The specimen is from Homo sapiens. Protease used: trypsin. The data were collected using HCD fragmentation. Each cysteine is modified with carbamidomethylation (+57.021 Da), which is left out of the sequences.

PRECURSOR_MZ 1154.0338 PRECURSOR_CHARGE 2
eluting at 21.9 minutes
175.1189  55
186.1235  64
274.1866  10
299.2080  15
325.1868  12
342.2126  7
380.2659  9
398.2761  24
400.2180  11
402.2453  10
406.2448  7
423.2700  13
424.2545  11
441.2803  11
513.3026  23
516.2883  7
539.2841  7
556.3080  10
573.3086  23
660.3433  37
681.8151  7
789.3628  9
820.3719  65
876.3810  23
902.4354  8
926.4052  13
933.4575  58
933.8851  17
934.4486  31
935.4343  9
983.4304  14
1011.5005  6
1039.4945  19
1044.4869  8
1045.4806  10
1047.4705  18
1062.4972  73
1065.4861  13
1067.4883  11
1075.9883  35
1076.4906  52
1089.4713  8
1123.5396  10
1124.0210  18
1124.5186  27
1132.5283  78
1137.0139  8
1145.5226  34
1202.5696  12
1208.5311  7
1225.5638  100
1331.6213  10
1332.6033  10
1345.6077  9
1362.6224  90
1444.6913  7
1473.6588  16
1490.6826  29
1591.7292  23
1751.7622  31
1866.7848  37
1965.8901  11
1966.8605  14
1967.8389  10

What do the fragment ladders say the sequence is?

The precursor sits at m/z 1154.0338 with charge 2+, so the neutral mass is 2306.053 Da.

In the y series, reading runs from the C-terminus and begins at water plus a proton (19.018):
y1 175.1189: +156.1011 = R
y2 274.1866: +99.0677 = V
y3 402.2453: +128.0587 = Q
y4 516.2883: +114.0430 = N
y5 573.3086: +57.0203 = G
y6 660.3433: +87.0347 = S
y7 820.3719: +160.0286 = C(+57.02)
y8 933.4575: +113.0856 = L/I
y9 1062.4972: +129.0397 = E
y10 1225.5638: +163.0666 = Y
y11 1362.6224: +137.0586 = H
y12 1490.6826: +128.0602 = Q
y13 1591.7292: +101.0466 = T
y14 1751.7622: +160.0330 = C(+57.02)
y15 1866.7848: +115.0226 = D
Remainder from the last y ion to MH+: 440.28 = unidentified residues

b series from the N-terminal end, starting value H+ (1.007):
b 342.2126: +341.2053 = unidentified residues
b 441.2803: +99.0677 = V
b 556.3080: +115.0277 = D

From these steps alone: [341.2053 Da]VDCTQHYELCSGNQVR. Each L may be isoleucine.

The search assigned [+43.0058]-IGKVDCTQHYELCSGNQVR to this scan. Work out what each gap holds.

341.2053 Da is [+43.0058]-IGK, whose residues add up to 341.206.
Calculated mass 2306.053 Da; observed 2306.053 Da.

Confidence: 99%
Matched peaks: 175.1189 [y1+] | 186.1235 [a2+] | 274.1866 [y2+] | 325.1868 [b3-NH3+] | 342.2126 [b3+] | 400.2180 [GKVD internal] | 402.2453 [y3+] | 423.2700 [b4-H2O+] | 424.2545 [b4-NH3+] | 441.2803 [b4+] | 516.2883 [y4+] | 539.2841 [b5-NH3+] | 556.3080 [b5+] | 573.3086 [y5+] | 660.3433 [y6+] | 681.8151 [y11++] | 820.3719 [y7+] | 876.3810 [y14++] | 933.4575 [y8+] | 983.4304 [y16++] | 1044.4869 [y9-H2O+] | 1045.4806 [y9-NH3+] | 1047.4705 [y17++] | 1062.4972 [y9+] | 1065.4861 [b9-NH3+] | 1075.9883 [y18++] | 1076.4906 [y18++ M+1] | 1145.5226 [p-NH3++] | 1208.5311 [y10-NH3+] | 1225.5638 [y10+] | 1362.6224 [y11+] | 1473.6588 [y12-NH3+] | 1490.6826 [y12+] | 1591.7292 [y13+] | 1751.7622 [y14+] | 1866.7848 [y15+]